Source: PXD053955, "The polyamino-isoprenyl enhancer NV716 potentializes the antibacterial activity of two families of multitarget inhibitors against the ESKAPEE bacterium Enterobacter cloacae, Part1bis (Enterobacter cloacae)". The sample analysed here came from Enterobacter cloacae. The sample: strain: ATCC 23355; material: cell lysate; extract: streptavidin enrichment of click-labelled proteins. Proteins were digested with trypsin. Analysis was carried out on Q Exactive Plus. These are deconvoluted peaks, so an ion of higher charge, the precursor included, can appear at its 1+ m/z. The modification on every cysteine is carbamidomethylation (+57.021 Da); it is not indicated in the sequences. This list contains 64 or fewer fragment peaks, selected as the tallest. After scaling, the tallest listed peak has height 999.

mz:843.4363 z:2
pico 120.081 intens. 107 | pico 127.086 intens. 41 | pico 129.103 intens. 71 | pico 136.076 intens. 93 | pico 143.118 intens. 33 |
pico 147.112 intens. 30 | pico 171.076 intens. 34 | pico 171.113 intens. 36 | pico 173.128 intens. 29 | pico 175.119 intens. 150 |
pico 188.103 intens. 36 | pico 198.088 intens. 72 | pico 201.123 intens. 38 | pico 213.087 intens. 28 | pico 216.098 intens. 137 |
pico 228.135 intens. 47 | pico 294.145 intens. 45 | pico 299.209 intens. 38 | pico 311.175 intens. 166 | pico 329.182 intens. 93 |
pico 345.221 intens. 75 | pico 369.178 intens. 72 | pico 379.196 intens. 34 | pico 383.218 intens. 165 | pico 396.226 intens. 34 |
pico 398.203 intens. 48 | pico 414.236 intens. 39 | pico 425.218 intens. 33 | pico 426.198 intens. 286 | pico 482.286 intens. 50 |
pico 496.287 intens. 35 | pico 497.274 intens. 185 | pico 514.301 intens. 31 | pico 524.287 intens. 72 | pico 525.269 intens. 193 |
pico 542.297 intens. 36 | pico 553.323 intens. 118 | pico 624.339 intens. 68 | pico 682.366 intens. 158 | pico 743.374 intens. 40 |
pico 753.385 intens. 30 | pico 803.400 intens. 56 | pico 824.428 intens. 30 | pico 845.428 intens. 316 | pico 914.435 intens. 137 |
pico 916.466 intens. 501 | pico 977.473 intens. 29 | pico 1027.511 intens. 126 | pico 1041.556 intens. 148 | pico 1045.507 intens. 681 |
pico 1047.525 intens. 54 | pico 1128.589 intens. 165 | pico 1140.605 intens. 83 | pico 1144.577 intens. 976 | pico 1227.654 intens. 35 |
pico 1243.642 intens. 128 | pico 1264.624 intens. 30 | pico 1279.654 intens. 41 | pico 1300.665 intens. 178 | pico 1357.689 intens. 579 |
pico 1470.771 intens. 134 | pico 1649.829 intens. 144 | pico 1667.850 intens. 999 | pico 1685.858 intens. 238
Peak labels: y1 +R at 175.119 | y3 +AH at 383.218 | y4 +V at 482.286 | y5 +A at 553.323 | y6 +E at 682.366 | y7 +Y at 845.428 | y8 +A at 916.466 | y9 +E at 1045.507 | y10 +V at 1144.577 | y11 +V at 1243.642 | y12 +G at 1300.665 | y13 +G at 1357.689 | y14 +L at 1470.771 | b2 +QS at 216.098 | b3 +L at 329.182 | b6 +GGV at 542.297 | b2-18 at 198.088 | b3-18 at 311.175 | b4-17 at 369.178 | b5-18 at 425.218 | b5-17 at 426.198 | b6-18 at 524.287 | b6-17 at 525.269 | b7-17 at 624.339 | b8-17 at 753.385 | a2 at 188.103 | a6 at 514.301 | precursor at 1685.858 | LG-28 internal at 143.118 | LG internal at 171.113 | SL-28 internal at 173.128 | SL internal at 201.123 | LGG internal at 228.135 | imm. Y at 136.076
What it could be:
#1 QSLGGVVEAYEAVAHR (99%)
Calculated monoisotopic mass: 1684.8533 Da
Error: +2.8 ppm
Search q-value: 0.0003
Source protein: Phosphoribosylaminoimidazole-succinocarboxamide synthase (purC, A0ABD0BS70)
Location: 216-231
Precursor neutral mass: 1684.858 Da